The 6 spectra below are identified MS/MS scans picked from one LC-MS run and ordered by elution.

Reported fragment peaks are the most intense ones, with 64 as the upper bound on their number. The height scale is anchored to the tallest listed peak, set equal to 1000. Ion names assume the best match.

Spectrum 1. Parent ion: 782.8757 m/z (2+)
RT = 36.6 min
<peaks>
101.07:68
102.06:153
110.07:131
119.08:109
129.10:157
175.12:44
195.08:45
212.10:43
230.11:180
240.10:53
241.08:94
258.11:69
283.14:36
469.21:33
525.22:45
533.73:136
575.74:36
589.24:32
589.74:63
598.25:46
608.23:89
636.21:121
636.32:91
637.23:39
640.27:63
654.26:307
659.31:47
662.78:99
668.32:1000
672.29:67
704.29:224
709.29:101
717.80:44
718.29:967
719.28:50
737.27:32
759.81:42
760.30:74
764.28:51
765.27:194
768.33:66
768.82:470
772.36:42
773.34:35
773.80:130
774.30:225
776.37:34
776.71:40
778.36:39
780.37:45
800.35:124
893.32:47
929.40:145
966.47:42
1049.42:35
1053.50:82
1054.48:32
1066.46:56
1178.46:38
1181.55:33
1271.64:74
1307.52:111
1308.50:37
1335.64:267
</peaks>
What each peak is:
  175.12 y1
  780.37 y7
  966.47 y9
  1053.50 y10
  1181.55 y12
  1335.64 y14
  668.32 y14++
  230.11 b2
  1271.64 y14-CH4SO
  636.32 y14-CH4SO++
  659.31 y14-H2O++
  212.10 b2-H2O
  283.14 internal QPG
  101.07 imm(Q)
Candidate sequences:
1) TQPGGASSVM(ox)QSAATR, 90%
Monoisotopic mass: 1563.7311 Da | Bond coverage: 6 of 15 | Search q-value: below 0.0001 | Residues the ladder does not order: T1-Q2, P3-G4, G5-A6, S8-V9, M10-T15

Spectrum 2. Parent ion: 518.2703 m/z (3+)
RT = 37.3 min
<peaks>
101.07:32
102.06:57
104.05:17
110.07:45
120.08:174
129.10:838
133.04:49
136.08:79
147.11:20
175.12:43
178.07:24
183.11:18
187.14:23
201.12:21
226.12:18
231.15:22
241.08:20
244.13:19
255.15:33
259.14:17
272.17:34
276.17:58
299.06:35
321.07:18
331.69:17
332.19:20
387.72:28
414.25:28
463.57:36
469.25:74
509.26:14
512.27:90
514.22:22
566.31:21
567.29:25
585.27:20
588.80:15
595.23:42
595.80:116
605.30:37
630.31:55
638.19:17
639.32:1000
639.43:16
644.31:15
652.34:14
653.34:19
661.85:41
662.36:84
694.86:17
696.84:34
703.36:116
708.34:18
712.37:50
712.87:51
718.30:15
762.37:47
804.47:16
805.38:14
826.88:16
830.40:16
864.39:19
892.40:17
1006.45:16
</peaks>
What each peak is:
  175.12 y1
  272.17 y2
  414.25 y4
  830.40 y8
  595.80 y11++
  639.32 y12++
  703.36 y13++
  469.25 y13+++
  276.17 b2
  567.29 b5
  255.15 y2-NH3
  630.31 y12-H2O++
  694.86 y13-NH3++
  259.14 b2-NH3
  512.27 precursor-H2O+++
  102.06 imm(E)
  120.08 imm(F)
Candidate sequences:
1) FKSGFREGTEAAPR, 99%
Monoisotopic mass: 1551.7794 Da | Bond coverage: 8 of 13 | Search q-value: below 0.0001 | Residues the ladder does not order: G4-F5, E7-E10

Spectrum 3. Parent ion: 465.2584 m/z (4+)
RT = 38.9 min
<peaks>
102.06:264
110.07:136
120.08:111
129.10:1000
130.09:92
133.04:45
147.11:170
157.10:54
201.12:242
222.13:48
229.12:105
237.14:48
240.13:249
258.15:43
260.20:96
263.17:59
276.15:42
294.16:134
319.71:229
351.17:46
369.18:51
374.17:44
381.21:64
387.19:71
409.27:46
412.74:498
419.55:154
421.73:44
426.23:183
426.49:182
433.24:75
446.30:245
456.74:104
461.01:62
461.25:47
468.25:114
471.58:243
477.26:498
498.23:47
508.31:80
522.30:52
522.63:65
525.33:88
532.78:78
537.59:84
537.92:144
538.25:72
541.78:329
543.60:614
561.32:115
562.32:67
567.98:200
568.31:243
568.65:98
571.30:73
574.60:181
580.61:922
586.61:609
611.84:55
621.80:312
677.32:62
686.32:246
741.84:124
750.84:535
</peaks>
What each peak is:
  147.11 y1
  260.20 y2
  446.30 y4
  561.32 y5
  409.27 y7++
  611.84 y10++
  522.30 y13+++
  567.98 y14+++
  426.23 y14++++
  157.10 b2
  294.16 b3
  433.24 b11+++
  471.58 b12+++
  571.30 b15+++
  130.09 y1-NH3
  276.15 b3-H2O
  129.10 a2
  461.01 precursor-NH3++++
  369.18 internal EEK-H2O
  387.19 internal EEK
  102.06 imm(E)
  110.07 imm(H)
  120.08 imm(F)
  426.49 y14++++ iso1
  522.63 y13+++ iso1
  568.31 y14+++ iso1
Candidate sequences:
1) GVHVDKFEEKKDSVLK, 99%
Monoisotopic mass: 1856.9996 Da | Bond coverage: 8 of 15 | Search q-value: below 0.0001 | Residues the ladder does not order: G1-V2, V4-K6, F7-E9, S13-V14

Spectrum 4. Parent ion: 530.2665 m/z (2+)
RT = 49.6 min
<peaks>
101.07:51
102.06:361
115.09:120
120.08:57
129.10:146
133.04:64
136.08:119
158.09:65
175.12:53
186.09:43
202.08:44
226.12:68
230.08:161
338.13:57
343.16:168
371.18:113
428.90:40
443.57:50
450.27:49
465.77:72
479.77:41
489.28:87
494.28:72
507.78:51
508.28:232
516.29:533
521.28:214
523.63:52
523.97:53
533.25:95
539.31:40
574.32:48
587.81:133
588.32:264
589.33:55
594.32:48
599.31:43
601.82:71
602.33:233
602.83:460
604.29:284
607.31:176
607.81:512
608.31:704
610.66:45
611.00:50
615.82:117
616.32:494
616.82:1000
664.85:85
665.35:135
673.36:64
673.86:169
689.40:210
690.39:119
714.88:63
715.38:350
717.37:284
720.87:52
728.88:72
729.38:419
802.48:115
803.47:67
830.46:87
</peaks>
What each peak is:
  175.12 y1
  533.25 y4
  604.29 y5
  717.37 y6
  830.46 y7
  230.08 b2
  343.16 b3
  158.09 y1-NH3
  202.08 a2
  133.04 imm(C(cam))
Candidate sequences:
1) NDLLATC(cam)PR, 90%
Monoisotopic mass: 1058.5179 Da | Bond coverage: 5 of 8 | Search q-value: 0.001 | Residues the ladder does not order: N1-D2, T6-P8
Likely interfering peptide: C(cam)PLTVVQSR (2+, m/z 530.29): b3 371.18, y4 489.28, y6 689.40, y7 802.48

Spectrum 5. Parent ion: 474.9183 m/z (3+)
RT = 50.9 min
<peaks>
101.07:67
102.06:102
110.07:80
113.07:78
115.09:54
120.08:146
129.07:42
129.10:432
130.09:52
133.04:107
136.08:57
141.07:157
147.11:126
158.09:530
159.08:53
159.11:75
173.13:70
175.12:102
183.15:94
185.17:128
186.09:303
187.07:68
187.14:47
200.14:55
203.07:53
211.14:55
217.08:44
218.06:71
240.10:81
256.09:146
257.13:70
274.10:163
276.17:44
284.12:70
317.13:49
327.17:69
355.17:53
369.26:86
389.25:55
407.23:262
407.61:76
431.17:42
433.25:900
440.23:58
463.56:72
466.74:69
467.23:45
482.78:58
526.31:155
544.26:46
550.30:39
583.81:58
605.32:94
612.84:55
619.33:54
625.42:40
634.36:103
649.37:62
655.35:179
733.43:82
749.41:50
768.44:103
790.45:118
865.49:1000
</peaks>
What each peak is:
  175.12 y1
  276.17 y2
  389.25 y3
  526.31 y4
  655.35 y5
  768.44 y6
  865.49 y7
  433.25 y7++
  482.78 y8++
  583.81 y10++
  619.33 y11++
  186.09 b2
  257.13 b3
  240.10 b3-NH3
  158.09 a2
  159.08 internal AD-CO
  183.15 internal PL-CO
  187.07 internal AD
  203.07 internal DS
  211.14 internal PL
  256.09 internal ADS-H2O
  274.10 internal ADS
  102.06 imm(E)
  110.07 imm(H)
Candidate sequences:
1) NAADSVPLEHITR, 99%
Monoisotopic mass: 1421.7263 Da | Bond coverage: 10 of 12 | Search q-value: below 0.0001 | Residues the ladder does not order: N1-A2, D4-S5
Likely interfering peptide: C(cam)GVNLPYK (2+, m/z 475.74): y1 147.11, b2 218.06, b3 317.13, y3 407.23, b5 544.26, y5 634.36, y6 733.43, y7 790.45

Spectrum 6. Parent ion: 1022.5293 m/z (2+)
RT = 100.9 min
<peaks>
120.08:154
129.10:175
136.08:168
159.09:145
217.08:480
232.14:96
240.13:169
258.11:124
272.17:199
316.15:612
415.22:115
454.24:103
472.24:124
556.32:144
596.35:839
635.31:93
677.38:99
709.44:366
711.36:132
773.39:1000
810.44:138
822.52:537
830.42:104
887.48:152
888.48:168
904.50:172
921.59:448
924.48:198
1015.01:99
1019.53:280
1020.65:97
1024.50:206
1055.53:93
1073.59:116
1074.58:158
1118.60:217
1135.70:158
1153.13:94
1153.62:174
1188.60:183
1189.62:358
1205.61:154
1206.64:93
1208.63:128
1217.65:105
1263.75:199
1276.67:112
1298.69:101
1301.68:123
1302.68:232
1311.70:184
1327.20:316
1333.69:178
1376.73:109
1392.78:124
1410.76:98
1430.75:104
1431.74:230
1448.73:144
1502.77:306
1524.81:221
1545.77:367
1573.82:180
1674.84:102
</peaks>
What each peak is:
  272.17 y2
  556.32 y5
  887.48 y8
  1073.59 y10
  1188.60 y11
  1301.68 y12
  1430.75 y13
  258.11 b3
  472.24 b5
  454.24 b5-H2O
  888.48 y8 iso1
Candidate sequences:
1) AGELTAAELDSVMTVVANPR, 90%
Monoisotopic mass: 2043.0307 Da | Bond coverage: 9 of 19 | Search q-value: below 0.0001 | Residues the ladder does not order: A1-E3, L4-T5, S11-V12, M13-V15, V16-N18, P19-R20

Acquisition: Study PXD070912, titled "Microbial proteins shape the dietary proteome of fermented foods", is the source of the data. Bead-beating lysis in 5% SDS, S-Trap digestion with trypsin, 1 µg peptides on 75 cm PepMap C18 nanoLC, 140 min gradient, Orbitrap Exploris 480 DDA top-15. Digestion was done with trypsin. MS2 spectra: HCD, acquired on Orbitrap Exploris 480.